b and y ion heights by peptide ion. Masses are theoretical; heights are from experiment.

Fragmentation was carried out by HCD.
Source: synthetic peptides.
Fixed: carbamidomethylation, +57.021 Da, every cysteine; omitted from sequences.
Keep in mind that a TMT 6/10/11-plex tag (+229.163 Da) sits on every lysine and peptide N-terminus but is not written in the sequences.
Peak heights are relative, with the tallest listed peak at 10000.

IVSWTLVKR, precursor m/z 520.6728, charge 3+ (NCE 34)
<peaks>
(175.119 9062) y(1);
(266.692 312) y(2)++;
(316.226 625) y(3)++;
(343.254 5000) b(1);
(372.768 938) y(4)++;
(423.292 625) y(5)++;
(442.323 1875) b(2);
(529.355 3438) b(3);
(532.377 625) y(2);
(559.848 3438) y(7)++;
(609.382 10000) y(8)++;
(631.445 625) y(3);
(693.450 9375) b(8)++;
(715.434 2500) b(4);
(744.529 312) y(4);
(816.482 3125) b(5);
(929.566 1250) b(6)
</peaks>

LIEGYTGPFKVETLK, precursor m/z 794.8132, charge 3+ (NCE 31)
<peaks>
(343.254 8423) b(1);
(376.276 7896) y(1);
(456.338 4736) b(2);
(489.360 1578) y(2);
(585.381 4736) b(3);
(588.392 2106) y(6)++;
(590.407 3684) y(3);
(642.402 1578) b(4);
(710.452 2632) y(8)++;
(719.450 4211) y(4);
(738.963 3684) y(9)++;
(782.961 6841) b(10)++;
(789.487 7896) y(10)++;
(805.466 2106) b(5);
(818.518 4211) y(5);
(832.495 4736) b(11)++;
(871.019 1578) y(11)++;
(897.016 3684) b(12)++;
(899.529 6841) y(12)++;
(906.513 1578) b(6);
(947.540 1578) b(13)++;
(963.535 2632) b(7);
(964.051 8423) y(13)++;
(1004.082 2106) b(14)++;
(1020.593 10000) y(14)++
</peaks>

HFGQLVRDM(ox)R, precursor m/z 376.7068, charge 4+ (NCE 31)
<peaks>
(175.119 700) y(1);
(184.118 2500) b(1)++;
(257.652 500) b(2)++;
(286.163 1000) b(3)++;
(322.154 1500) y(2);
(346.679 300) y(5)++;
(350.192 1500) b(4)++;
(367.229 10000) b(1);
(394.891 400) b(8)+++;
(403.221 400) y(6)++;
(406.734 300) b(5)++;
(437.181 100) y(3);
(467.250 500) y(7)++;
(495.761 1500) y(8)++;
(514.298 300) b(2);
(569.295 300) y(9)++;
(571.319 800) b(3);
(699.378 500) b(4)
</peaks>